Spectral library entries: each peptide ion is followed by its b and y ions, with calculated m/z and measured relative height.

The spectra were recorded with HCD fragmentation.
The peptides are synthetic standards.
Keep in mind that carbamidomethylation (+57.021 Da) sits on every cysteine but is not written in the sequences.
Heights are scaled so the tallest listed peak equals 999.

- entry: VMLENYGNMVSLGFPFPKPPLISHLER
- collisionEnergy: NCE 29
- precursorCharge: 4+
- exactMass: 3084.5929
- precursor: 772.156
No., Mass, abundance, Annotation
1, 175.12, 73, y(1)
2, 231.12, 378, b(2)
3, 321.17, 23, y(5)++
4, 344.20, 102, b(3)
5, 377.71, 16, y(6)++
6, 417.25, 15, y(3)
7, 429.59, 18, y(11)+++
8, 473.24, 67, b(4)
9, 510.96, 251, y(13)+++
10, 531.31, 416, y(9)++
11, 554.30, 39, y(4)
12, 559.99, 68, y(14)+++
13, 578.99, 44, y(15)+++
14, 587.29, 56, b(5)
15, 595.36, 18, y(10)++
16, 616.69, 32, y(16)+++
17, 641.34, 87, y(5)
18, 643.88, 342, y(11)++
19, 645.70, 72, y(17)+++
20, 678.72, 29, y(18)+++
21, 717.42, 90, y(12)++
22, 750.35, 55, b(6)
23, 765.94, 999, y(13)++
24, 779.42, 44, y(21)+++
25, 833.78, 40, y(22)+++
26, 839.48, 193, y(14)++
27, 867.99, 734, y(15)++
28, 871.79, 29, y(23)+++
29, 921.41, 172, b(8)
30, 924.53, 214, y(16)++
31, 952.50, 41, y(25)+++
32, 964.56, 55, y(8)
33, 968.05, 875, y(17)++
34, 1017.58, 279, y(18)++
35, 1052.45, 150, b(9)
36, 1061.61, 321, y(9)
37, 1083.10, 77, y(19)++
38, 1151.52, 42, b(10)
39, 1168.63, 129, y(21)++
40, 1286.76, 68, y(11)

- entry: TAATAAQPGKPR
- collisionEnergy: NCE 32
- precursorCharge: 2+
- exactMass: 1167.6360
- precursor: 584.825
No., Mass, abundance, Annotation
1, 173.09, 450, b(2)
2, 244.13, 215, b(3)
3, 272.17, 225, y(2)
4, 345.18, 145, b(4)
5, 463.26, 238, y(9)++
6, 487.25, 142, b(6)
7, 498.78, 362, y(10)++
8, 554.34, 999, y(5)
9, 682.40, 194, y(6)
10, 753.44, 404, y(7)
11, 824.47, 193, y(8)
12, 925.52, 318, y(9)
13, 996.56, 254, y(10)

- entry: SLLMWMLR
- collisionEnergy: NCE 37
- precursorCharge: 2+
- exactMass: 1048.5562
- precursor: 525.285
No., Mass, abundance, Annotation
1, 175.12, 325, y(1)
2, 201.12, 786, b(2)
3, 288.20, 94, y(2)
4, 303.17, 7, y(4)++
5, 314.21, 173, b(3)
6, 419.24, 209, y(3)
7, 605.32, 914, y(4)
8, 736.36, 999, y(5)
9, 849.45, 914, y(6)
10, 962.53, 8, y(7)